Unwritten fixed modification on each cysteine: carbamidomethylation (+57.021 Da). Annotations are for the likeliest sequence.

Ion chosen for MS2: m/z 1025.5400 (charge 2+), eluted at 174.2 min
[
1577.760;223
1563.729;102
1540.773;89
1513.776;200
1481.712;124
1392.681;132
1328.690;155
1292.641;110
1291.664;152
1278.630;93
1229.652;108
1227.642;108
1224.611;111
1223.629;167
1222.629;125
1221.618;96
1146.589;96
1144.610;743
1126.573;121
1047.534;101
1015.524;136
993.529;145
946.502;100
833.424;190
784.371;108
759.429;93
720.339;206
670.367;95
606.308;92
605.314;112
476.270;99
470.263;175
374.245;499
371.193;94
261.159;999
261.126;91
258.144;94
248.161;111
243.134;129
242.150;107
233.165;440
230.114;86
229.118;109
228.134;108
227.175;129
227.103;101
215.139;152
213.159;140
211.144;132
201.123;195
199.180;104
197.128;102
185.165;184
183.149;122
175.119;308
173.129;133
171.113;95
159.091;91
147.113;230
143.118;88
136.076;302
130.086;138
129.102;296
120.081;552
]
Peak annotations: 120.081 = imm. F, 129.102 = y1-H2O, 130.086 = y1-NH3, 147.113 = y1, 185.165 = LV-CO internal, 197.128 = TL-H2O internal, 199.180 = LL-CO internal, 201.123 = LD-CO internal, 213.159 = LV internal, 215.139 = TL internal, 227.175 = LL internal, 229.118 = LD internal, 230.114 = QT internal, 233.165 = a2, 248.161 = y2, 261.159 = b2, 374.245 = b3, 476.270 = y4, 605.314 = y5, 720.339 = y6, 759.429 = b7, 833.424 = y7, 946.502 = y8, 1144.610 = y10, 1227.642 = y11-CH4SO, 1328.690 = y12-CH4SO, 1392.681 = y12, 1513.776 = y14-CH4SO, 1577.760 = y14
Proposed sequence: FLLVGQTM[Oxidation]PTLLDEDLTK
Probability: 0.99
Other possibilities: nothing close
Modified residues: oxidation on M8
Molecular formula: C92H152N20O30S
Monoisotopic mass: 2049.0704 Da
Share of listed intensity explained: 61%
Bonds covered: 13 of 17
Organism: Homo sapiens

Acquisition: The biological material was derived from Homo sapiens. Sample details: run type: fraction series; strain: HEK293; material: cells; dose: 250 µg peptide; fraction: 02. The proteins underwent trypsin digestion. For these spectra the fragmentation method was HCD.